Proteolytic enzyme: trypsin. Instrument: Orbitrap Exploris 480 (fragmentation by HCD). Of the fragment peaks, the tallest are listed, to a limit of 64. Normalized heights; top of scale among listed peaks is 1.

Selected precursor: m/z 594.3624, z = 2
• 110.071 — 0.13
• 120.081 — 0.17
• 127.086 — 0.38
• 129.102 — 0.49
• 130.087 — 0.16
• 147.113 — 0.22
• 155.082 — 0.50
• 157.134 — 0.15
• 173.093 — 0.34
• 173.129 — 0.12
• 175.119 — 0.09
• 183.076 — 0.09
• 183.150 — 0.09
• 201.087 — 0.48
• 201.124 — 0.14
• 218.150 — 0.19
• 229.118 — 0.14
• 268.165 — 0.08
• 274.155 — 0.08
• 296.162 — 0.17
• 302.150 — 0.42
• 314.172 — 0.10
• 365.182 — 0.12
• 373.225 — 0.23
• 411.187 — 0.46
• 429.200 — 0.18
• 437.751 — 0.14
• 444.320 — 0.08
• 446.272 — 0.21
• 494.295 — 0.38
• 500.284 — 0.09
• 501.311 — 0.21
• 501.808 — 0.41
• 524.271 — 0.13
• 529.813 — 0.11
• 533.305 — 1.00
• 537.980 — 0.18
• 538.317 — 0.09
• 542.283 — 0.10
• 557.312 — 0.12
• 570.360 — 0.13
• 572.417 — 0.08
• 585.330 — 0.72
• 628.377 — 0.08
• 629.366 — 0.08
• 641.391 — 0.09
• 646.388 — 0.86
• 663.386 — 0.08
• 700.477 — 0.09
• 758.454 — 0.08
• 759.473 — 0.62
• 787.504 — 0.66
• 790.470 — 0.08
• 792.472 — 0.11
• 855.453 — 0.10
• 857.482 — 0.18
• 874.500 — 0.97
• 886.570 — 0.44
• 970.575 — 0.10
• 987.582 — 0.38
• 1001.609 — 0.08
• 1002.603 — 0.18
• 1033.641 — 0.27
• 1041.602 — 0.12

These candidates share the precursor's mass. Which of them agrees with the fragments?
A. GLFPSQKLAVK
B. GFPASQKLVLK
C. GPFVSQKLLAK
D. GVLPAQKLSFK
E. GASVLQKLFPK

Best fit: C

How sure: very strong
Fragment matches:
120.081,immonium F
127.086,a_2
129.102,y_1-H2O
130.087,y_1-NH3
147.113,y_1
155.082,b_2
201.124,y_2-NH3
218.150,y_2
274.155,a_3
302.150,b_3
444.320,y_4
572.417,y_5
700.477,y_6
787.504,y_7
857.482,b_8
886.570,y_8
970.575,b_9
1033.641,y_9
1041.602,b_10
Looks chimeric with: EALDLLSGNKK (2+), giving b_2 201.087, b_3 314.172, b_4 429.200, y_4 446.272, y_5 533.305, b_5 542.283, y_6 646.388, y_7 759.473, y_8 874.500, y_9 987.582